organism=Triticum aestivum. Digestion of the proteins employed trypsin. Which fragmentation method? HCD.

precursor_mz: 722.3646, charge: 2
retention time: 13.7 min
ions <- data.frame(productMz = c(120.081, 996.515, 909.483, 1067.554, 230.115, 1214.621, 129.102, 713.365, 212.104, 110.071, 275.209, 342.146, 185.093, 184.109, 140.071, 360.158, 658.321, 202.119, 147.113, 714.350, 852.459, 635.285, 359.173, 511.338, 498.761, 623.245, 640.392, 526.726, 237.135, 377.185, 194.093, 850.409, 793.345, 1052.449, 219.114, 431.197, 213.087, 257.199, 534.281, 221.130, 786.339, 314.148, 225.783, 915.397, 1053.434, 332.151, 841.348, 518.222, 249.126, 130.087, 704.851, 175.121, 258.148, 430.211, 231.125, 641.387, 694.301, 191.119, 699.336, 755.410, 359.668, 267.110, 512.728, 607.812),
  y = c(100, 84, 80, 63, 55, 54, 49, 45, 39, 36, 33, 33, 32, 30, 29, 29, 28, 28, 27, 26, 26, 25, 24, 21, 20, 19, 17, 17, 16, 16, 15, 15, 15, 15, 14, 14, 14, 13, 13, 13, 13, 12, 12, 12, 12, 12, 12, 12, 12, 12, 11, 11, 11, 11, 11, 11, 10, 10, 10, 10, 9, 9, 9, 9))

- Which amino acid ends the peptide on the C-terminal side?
  Residue: lysine (K).

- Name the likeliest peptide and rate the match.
  QTFASGPDEHVKK 99%

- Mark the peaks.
  147.113 (y1); 275.209 (y2); 511.338 (y4); 755.410 (y6); 852.459 (y7); 909.483 (y8); 996.515 (y9); 498.761 (y9++); 1067.554 (y10); 534.281 (y10++); 1214.621 (y11); 607.812 (y11++); 230.115 (b2); 377.185 (b3); 129.102 (y1-H2O); 130.087 (y1-NH3); 257.199 (y2-H2O); 212.104 (b2-H2O); 213.087 (b2-NH3); 359.173 (b3-H2O); 360.158 (b3-NH3); 430.211 (b4-H2O); 431.197 (b4-NH3); 518.222 (b5-NH3); 786.339 (b8-H2O); 915.397 (b9-H2O); 1052.449 (b10-H2O); 1053.434 (b10-NH3); 526.726 (b10-H2O++); 202.119 (a2); 713.365 (precursor-H2O++); 191.119 (internal FA-CO); 219.114 (internal FA); 221.130 (internal TF-CO); 237.135 (internal HV); 249.126 (internal TF); 267.110 (internal EH); 110.071 (imm. H); 120.081 (imm. F)